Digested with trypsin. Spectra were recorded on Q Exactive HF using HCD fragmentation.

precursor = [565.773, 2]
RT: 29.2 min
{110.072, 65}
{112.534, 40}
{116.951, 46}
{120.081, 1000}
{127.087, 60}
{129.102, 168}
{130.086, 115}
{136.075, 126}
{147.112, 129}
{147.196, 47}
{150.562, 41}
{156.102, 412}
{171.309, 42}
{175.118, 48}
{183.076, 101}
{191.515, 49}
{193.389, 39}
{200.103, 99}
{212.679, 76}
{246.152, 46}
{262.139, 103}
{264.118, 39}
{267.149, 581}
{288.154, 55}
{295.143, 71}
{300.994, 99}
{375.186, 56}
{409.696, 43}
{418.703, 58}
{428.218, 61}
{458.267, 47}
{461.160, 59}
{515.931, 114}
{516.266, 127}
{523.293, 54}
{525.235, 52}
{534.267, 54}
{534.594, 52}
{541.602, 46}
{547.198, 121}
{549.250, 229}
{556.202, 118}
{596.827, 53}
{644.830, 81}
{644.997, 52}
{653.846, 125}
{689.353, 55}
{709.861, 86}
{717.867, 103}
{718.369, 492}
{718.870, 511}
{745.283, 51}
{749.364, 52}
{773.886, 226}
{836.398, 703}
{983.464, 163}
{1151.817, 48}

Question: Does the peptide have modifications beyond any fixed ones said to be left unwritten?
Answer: Yes, the peptide carries lactylation on K4.

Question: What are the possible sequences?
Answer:
#1 FFSK[Lactyl]SAEDK (confidence 90%)

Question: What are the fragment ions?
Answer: 120.081 -> imm F; 129.102 -> y1-H2O; 130.086 -> y1-NH3; 147.112 -> y1; 262.139 -> y2; 267.149 -> a2; 288.154 -> internal-SK[Lactyl]; 295.143 -> b2; 375.186 -> y6²⁺; 409.696 -> y7-H2O²⁺; 418.703 -> y7²⁺; 549.250 -> y5; 749.364 -> y6; 836.398 -> y7; 983.464 -> y8